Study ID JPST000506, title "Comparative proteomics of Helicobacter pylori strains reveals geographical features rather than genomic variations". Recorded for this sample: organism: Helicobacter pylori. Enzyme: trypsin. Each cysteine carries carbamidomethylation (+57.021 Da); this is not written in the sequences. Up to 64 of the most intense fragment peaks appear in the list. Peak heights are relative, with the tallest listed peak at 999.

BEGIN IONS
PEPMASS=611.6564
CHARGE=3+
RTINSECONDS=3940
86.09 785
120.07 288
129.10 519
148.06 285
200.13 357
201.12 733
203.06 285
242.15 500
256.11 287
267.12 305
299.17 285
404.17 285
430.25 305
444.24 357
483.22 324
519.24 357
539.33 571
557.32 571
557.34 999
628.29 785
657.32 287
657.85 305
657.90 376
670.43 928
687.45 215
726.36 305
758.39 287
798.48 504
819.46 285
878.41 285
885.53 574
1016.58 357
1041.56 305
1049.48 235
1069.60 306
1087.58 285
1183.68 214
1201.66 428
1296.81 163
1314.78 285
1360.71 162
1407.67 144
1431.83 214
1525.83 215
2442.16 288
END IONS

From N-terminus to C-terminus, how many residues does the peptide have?
It has 17 residues.

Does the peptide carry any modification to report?
None to report.

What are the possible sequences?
{"KTDIVIQSMANILSGNE": "near certain"}

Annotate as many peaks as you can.
557.34 [b_5] | 670.43 [b_6] | 885.53 [b_8] | 539.33 [b_5-H2O] | 798.48 [b_7] | 1201.66 [b_11] | 519.24 [y_5] | 1016.58 [b_9] | 1069.60 [b_10-H2O] | 657.85 [b_12++] | 148.06 [y_1] | 299.17 [ANI internal] | 404.17 [SMAN internal] | 1087.58 [b_10]

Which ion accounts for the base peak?
m/z 557.34 is identified as b_5, representing the first 5 residues (KTDIV), charge 1+.